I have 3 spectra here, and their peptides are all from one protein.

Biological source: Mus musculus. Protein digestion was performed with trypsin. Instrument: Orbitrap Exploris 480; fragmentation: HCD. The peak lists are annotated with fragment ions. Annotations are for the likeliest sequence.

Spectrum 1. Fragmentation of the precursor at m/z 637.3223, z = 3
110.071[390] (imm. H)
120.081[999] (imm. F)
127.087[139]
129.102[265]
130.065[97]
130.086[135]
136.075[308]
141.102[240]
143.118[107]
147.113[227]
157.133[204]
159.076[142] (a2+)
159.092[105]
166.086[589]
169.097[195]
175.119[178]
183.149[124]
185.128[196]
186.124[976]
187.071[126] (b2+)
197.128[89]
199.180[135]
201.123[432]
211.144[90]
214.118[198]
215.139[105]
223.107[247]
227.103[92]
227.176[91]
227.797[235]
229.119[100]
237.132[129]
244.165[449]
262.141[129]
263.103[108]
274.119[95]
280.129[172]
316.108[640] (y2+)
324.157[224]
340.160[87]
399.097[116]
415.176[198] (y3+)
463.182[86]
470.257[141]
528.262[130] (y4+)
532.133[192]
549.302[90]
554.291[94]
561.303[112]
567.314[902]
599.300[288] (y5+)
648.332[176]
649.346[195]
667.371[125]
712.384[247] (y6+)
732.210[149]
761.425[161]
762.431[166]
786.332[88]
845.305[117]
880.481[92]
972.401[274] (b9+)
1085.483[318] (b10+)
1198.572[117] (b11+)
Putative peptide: GELSGHFEDLLLAIVHC(cam)
Certainty: firm, 99%

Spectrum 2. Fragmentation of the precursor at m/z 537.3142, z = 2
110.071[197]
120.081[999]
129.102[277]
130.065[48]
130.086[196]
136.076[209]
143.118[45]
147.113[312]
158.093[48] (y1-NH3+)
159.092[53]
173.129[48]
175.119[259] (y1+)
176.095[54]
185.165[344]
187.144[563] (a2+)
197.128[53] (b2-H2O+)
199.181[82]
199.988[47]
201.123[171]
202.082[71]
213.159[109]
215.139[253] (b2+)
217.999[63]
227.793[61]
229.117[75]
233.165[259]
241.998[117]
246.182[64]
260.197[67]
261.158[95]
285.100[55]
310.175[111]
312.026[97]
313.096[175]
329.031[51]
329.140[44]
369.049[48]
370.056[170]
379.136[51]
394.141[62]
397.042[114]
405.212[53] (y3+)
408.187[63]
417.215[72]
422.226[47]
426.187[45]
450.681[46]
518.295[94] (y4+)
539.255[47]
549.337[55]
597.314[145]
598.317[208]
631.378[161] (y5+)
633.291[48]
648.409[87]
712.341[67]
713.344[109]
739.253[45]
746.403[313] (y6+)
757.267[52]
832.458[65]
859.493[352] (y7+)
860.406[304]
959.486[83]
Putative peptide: TLIN(deam)ILTER
Certainty: firm, 99%

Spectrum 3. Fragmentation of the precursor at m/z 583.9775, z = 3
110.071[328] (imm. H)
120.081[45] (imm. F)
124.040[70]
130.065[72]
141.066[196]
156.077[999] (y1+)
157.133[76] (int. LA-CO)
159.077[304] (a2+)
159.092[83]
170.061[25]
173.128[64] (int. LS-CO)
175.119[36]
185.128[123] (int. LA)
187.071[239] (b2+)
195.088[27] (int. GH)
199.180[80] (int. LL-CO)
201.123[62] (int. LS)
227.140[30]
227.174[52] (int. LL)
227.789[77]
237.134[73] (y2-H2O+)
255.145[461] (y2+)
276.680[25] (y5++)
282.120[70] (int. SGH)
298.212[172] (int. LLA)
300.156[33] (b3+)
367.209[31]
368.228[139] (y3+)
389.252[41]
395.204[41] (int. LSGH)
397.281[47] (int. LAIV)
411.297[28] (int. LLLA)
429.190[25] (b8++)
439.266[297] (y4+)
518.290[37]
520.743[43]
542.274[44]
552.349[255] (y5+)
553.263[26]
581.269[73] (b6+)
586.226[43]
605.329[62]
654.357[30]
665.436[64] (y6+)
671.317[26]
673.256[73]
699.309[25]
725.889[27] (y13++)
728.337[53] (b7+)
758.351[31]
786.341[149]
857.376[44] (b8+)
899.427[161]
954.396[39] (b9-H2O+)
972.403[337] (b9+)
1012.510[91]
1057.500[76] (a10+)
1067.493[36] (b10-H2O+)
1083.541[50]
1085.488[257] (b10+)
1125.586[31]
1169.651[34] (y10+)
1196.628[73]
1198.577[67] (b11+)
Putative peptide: GELSGHFEDLLLAIVH
Certainty: firm, 99%

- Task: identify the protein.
  Annexin A3 (Anxa3, O35639).

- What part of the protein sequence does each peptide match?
  TLINILTER (40-48), GELSGHFEDLLLAIVH (230-245), GELSGHFEDLLLAIVHC (230-246).

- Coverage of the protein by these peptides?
  8% (26 of 323 residues).